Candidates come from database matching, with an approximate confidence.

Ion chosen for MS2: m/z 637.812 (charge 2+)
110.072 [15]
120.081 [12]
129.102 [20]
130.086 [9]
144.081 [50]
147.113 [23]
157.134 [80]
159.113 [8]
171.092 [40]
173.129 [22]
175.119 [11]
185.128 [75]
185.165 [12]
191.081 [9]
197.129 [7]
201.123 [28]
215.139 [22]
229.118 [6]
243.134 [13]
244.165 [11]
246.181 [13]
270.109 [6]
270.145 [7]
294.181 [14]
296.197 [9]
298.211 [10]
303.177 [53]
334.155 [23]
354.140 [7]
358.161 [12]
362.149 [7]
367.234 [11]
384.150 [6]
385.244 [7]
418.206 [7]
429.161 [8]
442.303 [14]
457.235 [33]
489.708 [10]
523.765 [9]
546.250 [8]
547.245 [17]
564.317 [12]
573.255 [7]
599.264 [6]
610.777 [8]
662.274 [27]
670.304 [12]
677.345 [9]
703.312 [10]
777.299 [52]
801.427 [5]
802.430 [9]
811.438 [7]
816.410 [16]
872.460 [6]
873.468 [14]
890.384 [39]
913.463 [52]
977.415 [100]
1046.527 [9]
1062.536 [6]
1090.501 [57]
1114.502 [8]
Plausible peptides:
  AILSIDDDEQR (moderate, 70%)
Observed mass: 1273.609 Da
Annotated peaks: 157.134 [a(2)], 173.129 [int. LS-CO], 175.119 [y(1)], 185.128 [b(2)], 201.123 [int. LS], 229.118 [int. ID], 298.211 [b(3)], 303.177 [y(2)], 367.234 [b(4)-H2O], 385.244 [b(4)], 547.245 [y(4)], 662.274 [y(5)], 777.299 [y(6)], 890.384 [y(7)], 977.415 [y(8)], 1090.501 [y(9)]

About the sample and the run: The protein sample was treated with trypsin for digestion. The experiment used HCD for fragmentation.